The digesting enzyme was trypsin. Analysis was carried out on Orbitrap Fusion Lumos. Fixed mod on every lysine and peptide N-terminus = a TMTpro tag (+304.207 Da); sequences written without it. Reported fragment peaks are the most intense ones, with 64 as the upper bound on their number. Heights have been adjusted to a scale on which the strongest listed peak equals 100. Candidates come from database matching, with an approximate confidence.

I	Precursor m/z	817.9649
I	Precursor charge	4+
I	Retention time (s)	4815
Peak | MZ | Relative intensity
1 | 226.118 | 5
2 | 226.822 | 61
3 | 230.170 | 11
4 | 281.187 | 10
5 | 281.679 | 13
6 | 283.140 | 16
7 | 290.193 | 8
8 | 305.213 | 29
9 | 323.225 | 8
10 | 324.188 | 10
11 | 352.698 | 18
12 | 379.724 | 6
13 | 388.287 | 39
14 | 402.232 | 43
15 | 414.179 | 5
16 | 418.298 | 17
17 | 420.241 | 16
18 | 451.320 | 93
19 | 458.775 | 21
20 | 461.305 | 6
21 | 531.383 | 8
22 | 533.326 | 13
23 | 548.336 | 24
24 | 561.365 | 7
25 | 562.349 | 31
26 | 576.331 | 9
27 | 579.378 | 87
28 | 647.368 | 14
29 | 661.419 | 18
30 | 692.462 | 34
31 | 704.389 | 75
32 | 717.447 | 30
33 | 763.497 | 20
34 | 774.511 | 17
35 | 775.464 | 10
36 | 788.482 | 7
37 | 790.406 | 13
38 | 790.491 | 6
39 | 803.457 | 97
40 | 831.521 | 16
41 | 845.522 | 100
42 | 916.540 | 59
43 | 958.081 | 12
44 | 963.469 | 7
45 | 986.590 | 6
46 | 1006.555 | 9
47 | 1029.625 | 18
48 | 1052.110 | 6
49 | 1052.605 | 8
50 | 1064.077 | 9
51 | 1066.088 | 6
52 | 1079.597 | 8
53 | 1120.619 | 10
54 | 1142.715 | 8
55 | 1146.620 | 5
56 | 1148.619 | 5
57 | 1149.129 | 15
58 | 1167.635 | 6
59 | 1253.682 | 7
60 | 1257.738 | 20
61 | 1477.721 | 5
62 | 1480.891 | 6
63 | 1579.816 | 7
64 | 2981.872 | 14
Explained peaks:
mz,ion
451.320,y1
579.378,y2
290.193,y2(2+)
692.462,y3
763.497,y4
1079.597,y7
1579.816,y12
790.406,y12(2+)
1006.555,y13(2+)
1064.077,y14(2+)
1120.619,y15(2+)
420.241,b1
533.326,b2
647.368,b3
704.389,b4
803.457,b5
916.540,b6
1029.625,b7
1142.715,b8
1257.738,b9
845.522,b10(2+)
958.081,b12(2+)
986.590,b13(2+)
1052.110,b14(2+)
1253.682,b18(2+)
561.365,y2-H2O
562.349,y2-NH3
281.679,y2-NH3(2+)
1148.619,y8-H2O
775.464,a5
226.118,PQ internal
283.140,PQG internal
414.179,PQGM internal
548.336,DK internal
661.419,LDK internal
305.213,cleaved tag
1052.605,b14(2+) isotope
Peptide: DINGVLLLDKPQGMSSNDALQK (prob. 99%)
Modifications: only the fixed ones; Formula: C124[13C]21H245N31[15N]6O44S; Theoretical neutral mass: 3267.8318 Da; Matched intensity: 69%; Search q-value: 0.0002; Observed mass: 3267.830 Da; Stretches of unproven order: P11-Q12, S16-D18